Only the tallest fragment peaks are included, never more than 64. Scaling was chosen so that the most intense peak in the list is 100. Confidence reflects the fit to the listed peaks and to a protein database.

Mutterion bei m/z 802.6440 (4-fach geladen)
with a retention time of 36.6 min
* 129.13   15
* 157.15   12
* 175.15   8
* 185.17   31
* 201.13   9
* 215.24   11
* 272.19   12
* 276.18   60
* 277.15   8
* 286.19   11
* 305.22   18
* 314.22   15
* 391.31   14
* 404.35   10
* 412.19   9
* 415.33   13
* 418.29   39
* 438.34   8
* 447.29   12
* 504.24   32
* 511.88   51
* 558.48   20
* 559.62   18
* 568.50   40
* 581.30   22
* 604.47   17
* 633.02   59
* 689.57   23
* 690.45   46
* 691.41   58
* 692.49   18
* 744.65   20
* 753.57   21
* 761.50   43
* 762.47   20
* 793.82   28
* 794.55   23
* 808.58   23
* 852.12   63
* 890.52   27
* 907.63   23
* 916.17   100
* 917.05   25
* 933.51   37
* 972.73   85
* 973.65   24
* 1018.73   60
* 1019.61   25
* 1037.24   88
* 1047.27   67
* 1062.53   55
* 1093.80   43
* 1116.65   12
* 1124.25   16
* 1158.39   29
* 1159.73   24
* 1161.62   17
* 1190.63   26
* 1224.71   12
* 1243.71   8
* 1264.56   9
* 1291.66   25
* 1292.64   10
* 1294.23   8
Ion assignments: 175.15 is y1, 276.18 is y2, 391.31 is y3, 504.24 is y4, 690.45 is y6, 761.50 is y7, 890.52 is y8, 558.48 is y11 2+, 808.58 is y16 2+, 852.12 is y17 2+, 916.17 is y18 2+, 972.73 is y19 2+, 1037.24 is y20 2+, 1093.80 is y21 2+, 1158.39 is y22 2+, 581.30 is b5, 447.29 is b8 2+, 511.88 is b9 2+, 1264.56 is b11, 633.02 is b11 2+, 689.57 is b12 2+, 753.57 is b13 2+, 1018.73 is b18 2+, 1047.27 is b19 2+, 1124.25 is b21 2+, 1159.73 is b22 2+, 157.15 is y1-H2O, 1294.23 is b25-H2O 2+, 568.50 is b10 2+ or y17 3+, 762.47 is y7 M+1
Sequence: HKDEAPSQELELQSSRAEGPGAEASVLDTR
Chance of being right: 0.99
Not ruled out: none in contention
Modified residues: none
Precursor error: +0.9 ppm
Share of listed intensity explained: 62%
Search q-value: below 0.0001
Protein match: Supervillin (Svil, Q8K4L3)
Protein positions: 523-552
Order not fixed by the main ion series: H1-A5, P6-Q8, S15-E18, P20-G21, S25-V26

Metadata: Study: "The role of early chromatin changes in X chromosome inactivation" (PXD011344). Organism: Mus musculus. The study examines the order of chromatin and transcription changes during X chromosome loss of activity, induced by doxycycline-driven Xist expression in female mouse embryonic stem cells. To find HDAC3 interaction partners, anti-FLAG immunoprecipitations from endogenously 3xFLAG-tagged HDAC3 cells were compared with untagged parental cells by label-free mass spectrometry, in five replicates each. Sample conditions: strain: TX1072 female embryonic stem cell line or derived clone; material: embryonic stem cell nuclear extract; extract: anti-FLAG immunoprecipitation, on-bead digest. Digestion was done with trypsin. Tandem mass spectra were obtained on Orbitrap Fusion by means of HCD fragmentation. Fragment masses are of low resolution, good to about 0.5 m/z.